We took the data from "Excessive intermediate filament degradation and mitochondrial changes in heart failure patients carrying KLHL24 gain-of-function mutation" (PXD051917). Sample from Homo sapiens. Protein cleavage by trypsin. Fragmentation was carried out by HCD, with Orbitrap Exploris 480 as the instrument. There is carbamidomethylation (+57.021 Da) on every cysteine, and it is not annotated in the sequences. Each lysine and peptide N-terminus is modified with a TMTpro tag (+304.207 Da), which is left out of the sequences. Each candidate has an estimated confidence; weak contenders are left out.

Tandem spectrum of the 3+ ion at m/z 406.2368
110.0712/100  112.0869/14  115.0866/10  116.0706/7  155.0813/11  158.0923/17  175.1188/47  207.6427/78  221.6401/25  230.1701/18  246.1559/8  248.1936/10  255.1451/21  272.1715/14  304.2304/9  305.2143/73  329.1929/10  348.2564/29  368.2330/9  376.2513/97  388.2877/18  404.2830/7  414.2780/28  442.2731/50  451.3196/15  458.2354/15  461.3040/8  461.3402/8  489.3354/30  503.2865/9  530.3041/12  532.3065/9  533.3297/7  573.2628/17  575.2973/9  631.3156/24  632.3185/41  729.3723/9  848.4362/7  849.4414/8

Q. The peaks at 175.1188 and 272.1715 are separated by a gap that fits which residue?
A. Taking the difference yields 97.0527, in agreement with proline (P), residue mass 97.0528.

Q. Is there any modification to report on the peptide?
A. No, there is none to report.

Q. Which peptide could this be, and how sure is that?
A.
* ALPGSSQPR	0.99

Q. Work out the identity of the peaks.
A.
ion	m/z
immonium R-NH3	112.0869
y1-NH3	158.0923
y1	175.1188
y2-NH3	255.1451
y2	272.1715
tag ion	305.2143
a1	348.2564
b1	376.2513
a2	461.3402
b2	489.3354
y6	631.3156

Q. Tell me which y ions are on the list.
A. y1, y2 and y6.

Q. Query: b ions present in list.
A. b1 and b2.